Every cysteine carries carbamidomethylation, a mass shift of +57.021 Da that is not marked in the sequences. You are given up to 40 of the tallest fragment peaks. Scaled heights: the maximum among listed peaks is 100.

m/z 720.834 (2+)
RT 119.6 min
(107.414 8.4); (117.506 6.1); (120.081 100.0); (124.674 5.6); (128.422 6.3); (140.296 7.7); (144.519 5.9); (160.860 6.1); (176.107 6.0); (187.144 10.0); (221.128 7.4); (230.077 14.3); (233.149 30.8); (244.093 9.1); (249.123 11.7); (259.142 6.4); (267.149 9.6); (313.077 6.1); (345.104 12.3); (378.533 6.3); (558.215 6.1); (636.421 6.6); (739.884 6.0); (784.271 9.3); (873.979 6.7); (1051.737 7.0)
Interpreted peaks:
233.149 → y2 +TL
230.077 → b2 +ND
345.104 → b3 +D
558.215 → b5 +NV
784.271 → b7-NH3
221.128 → int FT-CO
244.093 → int NE
249.123 → int FT
120.081 → immonium F
Proposed sequence: NDDNVNEIFFTL
Confidence in the match: 0.80
Next best: something unlisted (prob. 0.20)

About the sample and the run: The sample originates from Saccharomyces cerevisiae. Conditions of this sample: medium: YPD. The proteins were cleaved with trypsin. Instrument for these spectra: Q Exactive HF.